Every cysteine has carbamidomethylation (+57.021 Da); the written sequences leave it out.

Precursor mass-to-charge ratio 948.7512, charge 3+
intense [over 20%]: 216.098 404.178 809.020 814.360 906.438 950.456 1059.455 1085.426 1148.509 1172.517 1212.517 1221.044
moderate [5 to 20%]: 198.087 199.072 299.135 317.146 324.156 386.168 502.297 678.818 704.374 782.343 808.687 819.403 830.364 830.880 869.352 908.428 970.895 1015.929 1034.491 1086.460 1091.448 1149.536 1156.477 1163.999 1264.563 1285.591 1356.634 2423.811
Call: TSQSPPESNQETSDAHNQSDAMNQLK (prob. 0.99)
Matched intensity: 67% | Backbone bonds with an ion: 13 of 25 | Measured neutral mass: 2843.232 Da | Stretches of unproven order: T1-Q3, P6-E7, N9-E11, T12-D14, H16-N17, A21-M22, N23-K26
Peak identities:
internal-SQ-H2O	198.087
internal-SQ	216.098
b3-H2O	299.135
b3	317.146
internal-PPE	324.156
b4-H2O	386.168
b4	404.178
y4	502.297
y12(2+)	678.818
y6	704.374
b8	814.360
y7	819.403
y15(2+)	830.364
y8	906.438
y18(2+)	1015.929
y9	1034.491
y19(2+)	1059.455
y21-NH3(2+)	1163.999
y21(2+)	1172.517
y22-NH3(2+)	1212.517
y22(2+)	1221.044
y23(2+)	1264.563
y11	1285.591
y12	1356.634

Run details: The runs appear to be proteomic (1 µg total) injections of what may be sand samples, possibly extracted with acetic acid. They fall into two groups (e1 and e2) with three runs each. Digestion was done with trypsin. Tandem mass spectra were obtained by HCD.